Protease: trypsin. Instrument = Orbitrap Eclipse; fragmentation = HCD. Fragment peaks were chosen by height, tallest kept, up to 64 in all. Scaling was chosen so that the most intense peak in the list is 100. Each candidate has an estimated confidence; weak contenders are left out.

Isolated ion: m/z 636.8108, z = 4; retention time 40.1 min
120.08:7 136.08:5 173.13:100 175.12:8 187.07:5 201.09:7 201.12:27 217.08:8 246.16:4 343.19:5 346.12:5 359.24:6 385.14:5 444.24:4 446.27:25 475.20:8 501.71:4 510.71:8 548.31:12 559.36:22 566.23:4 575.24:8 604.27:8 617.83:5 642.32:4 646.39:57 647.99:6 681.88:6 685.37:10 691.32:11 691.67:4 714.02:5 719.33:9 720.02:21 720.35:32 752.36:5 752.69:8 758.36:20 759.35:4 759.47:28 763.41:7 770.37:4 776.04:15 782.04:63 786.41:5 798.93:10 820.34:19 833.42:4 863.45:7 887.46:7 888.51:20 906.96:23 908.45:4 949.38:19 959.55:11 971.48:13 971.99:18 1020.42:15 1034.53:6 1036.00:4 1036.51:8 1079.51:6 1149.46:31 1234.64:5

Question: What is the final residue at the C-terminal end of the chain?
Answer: Arginine, i.e. R.

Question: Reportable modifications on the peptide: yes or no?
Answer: No reportable modification.

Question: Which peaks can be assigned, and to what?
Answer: 175.12 y1, 548.31 y5, 685.37 y6, 343.19 y6^2+, 786.41 y7, 887.46 y8, 444.24 y8^2+, 1034.53 y9, 1234.64 y11, 617.83 y11^2+, 681.88 y12^2+, 763.41 y13^2+, 798.93 y14^2+, 863.45 y15^2+, 906.96 y16^2+, 971.48 y17^2+, 647.99 y17^3+, 1036.00 y18^2+, 1079.51 y19^2+, 720.02 y19^3+, 758.36 y20^3+, 782.04 y21^3+, 201.12 b2, 173.13 a2, 187.07 int(AD), 201.09 int(EA), 217.08 int(SE), 346.12 int(SEE), 120.08 imm(F), 136.08 imm(Y), 720.35 y19^3+ isotope, 971.99 y17^2+ isotope, 1036.51 y18^2+ isotope

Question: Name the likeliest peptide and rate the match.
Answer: SIADSEESEAYKSLFTTHSSAKR
Confidence: firm

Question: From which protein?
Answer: Replication termination factor 2 (RTF2, Q9BY42), residues 268 to 290.

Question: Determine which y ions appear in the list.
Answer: y1, y5, y6, y7, y8, y9, y11, y12, y13, y14, y15, y16, y17, y18, y19, y20 and y21.